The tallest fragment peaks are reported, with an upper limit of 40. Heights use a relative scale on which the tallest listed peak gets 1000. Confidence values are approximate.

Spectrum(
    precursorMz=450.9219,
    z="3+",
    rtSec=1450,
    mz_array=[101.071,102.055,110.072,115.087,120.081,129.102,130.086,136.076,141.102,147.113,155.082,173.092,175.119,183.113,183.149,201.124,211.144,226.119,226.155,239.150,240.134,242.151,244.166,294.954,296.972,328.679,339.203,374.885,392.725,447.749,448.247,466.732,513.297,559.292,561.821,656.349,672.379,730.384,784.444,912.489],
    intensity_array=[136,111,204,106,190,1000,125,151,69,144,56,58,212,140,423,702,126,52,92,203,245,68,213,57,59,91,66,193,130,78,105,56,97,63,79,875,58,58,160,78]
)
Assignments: 101.071 (Q immonium), 175.119 (y1), 201.124 (a2), 328.679 (y6++), 339.203 (b6-H2O++), 374.885 (y10+++), 392.725 (y7++), 448.247 (y8-NH3++), 513.297 (y9++), 559.292 (y5), 561.821 (y10++), 656.349 (y6), 784.444 (y7)
Peptide candidates:
1) DLPIQKPGQAQR	99%
Calculated monoisotopic mass: 1349.7415 Da
Intensity explained: 41%
Backbone bonds with an ion: 6 of 11
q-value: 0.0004
Protein match: Transcription factor (stwl, Q24156)
Position in protein: 340-351
Precursor neutral mass: 1349.744 Da

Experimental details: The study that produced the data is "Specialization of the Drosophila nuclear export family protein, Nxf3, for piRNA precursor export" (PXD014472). The sample comes from Drosophila melanogaster. Ovaries from about 100 w1118 flies lysed in RIPA buffer, Nxf3 immunoprecipitated with an antibody on protein A/G magnetic beads, trypsin-digested on beads, analysed on a Q Exactive HF and searched with SequestHT in Proteome Discoverer 2.2. Experimental condition: strain: w1118; material: ovary; genotype: wild type (control); time: 3-5 days old; treatment: Nxf3 immunoprecipitation; extract: anti-Nxf3 immunoprecipitate, on-bead trypsin digest. The peptides result from digestion with trypsin. Spectra were recorded on Q Exactive HF using HCD fragmentation.